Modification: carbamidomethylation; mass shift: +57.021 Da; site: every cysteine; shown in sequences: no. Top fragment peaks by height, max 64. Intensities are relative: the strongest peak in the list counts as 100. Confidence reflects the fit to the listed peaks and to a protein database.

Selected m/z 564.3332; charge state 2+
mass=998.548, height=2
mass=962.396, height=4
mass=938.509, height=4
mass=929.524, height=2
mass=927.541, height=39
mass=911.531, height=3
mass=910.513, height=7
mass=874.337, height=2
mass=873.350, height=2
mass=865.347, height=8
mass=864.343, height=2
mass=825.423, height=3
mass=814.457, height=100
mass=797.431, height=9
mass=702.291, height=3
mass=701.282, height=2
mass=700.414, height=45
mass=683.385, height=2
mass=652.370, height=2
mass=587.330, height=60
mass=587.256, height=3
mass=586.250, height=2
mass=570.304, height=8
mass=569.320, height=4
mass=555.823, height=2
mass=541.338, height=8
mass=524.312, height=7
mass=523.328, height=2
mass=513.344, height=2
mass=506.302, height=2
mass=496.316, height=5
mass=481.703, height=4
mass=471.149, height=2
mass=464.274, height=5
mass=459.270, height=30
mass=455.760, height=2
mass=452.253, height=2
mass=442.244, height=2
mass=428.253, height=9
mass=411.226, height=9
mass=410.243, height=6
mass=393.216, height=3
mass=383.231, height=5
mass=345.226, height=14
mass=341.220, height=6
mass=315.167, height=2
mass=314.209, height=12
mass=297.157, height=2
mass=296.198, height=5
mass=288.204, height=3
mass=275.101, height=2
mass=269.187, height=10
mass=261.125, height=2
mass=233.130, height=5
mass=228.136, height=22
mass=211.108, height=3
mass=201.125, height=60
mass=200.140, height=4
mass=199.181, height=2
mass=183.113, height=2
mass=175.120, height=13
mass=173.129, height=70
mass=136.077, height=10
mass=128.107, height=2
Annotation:
| m/z | ion |
|---|---|
| 175.120 | y1 |
| 288.204 | y2 |
| 345.226 | y3 |
| 459.270 | y4 |
| 587.330 | y5 |
| 700.414 | y6 |
| 814.457 | y7 |
| 927.541 | y8 |
| 464.274 | y8^2+ |
| 201.125 | b2 |
| 314.209 | b3 |
| 428.253 | b4 |
| 541.338 | b5 |
| 442.244 | y4-NH3 |
| 570.304 | y5-NH3 |
| 683.385 | y6-NH3 |
| 797.431 | y7-NH3 |
| 910.513 | y8-NH3 |
| 455.760 | y8-NH3^2+ |
| 183.113 | b2-H2O |
| 296.198 | b3-H2O |
| 410.243 | b4-H2O |
| 411.226 | b4-NH3 |
| 523.328 | b5-H2O |
| 524.312 | b5-NH3 |
| 652.370 | b6-NH3 |
| 173.129 | a2 |
| 513.344 | a5 |
| 555.823 | p-NH3^2+ |
| 200.140 | internal IN-CO |
| 228.136 | internal IN |
| 341.220 | internal LIN |
Sequence: SLINLQNGIR
How sure: 99%
Modifications: none
Formula: C48H86N16O15
Calculated mass: 1126.6459 Da
Bond coverage: 8 of 9
Species: Homo sapiens
Neutral mass: 1126.652 Da

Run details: The sample is from Homo sapiens. Ion dissociation was performed by HCD.